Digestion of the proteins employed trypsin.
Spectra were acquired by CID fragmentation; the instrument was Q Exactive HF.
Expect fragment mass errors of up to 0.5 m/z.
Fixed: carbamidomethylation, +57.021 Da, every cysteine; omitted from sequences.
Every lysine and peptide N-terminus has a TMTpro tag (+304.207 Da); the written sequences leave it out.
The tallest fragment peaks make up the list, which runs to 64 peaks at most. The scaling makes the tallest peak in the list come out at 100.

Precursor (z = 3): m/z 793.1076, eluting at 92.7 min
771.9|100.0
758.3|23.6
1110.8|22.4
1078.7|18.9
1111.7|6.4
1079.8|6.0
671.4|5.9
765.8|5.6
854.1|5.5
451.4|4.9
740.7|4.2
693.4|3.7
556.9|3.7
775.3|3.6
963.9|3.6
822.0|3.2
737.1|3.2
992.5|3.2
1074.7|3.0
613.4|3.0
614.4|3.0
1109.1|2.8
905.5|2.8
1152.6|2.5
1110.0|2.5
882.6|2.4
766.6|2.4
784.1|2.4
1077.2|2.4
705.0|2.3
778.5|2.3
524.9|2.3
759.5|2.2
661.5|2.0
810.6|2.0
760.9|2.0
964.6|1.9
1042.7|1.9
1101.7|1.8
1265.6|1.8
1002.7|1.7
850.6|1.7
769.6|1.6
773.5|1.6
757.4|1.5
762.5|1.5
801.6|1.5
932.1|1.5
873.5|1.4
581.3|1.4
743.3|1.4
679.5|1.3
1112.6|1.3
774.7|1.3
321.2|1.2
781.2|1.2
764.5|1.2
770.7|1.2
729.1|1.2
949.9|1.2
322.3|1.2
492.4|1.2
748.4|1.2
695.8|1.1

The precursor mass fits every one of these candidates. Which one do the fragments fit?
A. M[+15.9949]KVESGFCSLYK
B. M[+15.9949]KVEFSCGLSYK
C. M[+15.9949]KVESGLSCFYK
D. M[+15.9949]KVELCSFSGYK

Best fit: D
Matched b and y ions: 8 for A, 8 for B, 9 for C and 18 for D.

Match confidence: 0.99
Ion assignments: 451.4 (y1); 556.9 (b4 2+); 613.4 (b5 2+); 614.4 (y2); 671.4 (y3); 693.4 (b6 2+); 737.1 (b7 2+); 758.3 (y4); 759.5 (y4 M+1); 810.6 (b8 2+); 854.1 (b9 2+); 882.6 (b10 2+); 905.5 (y5); 992.5 (y6); 1152.6 (y7); 1265.6 (y8)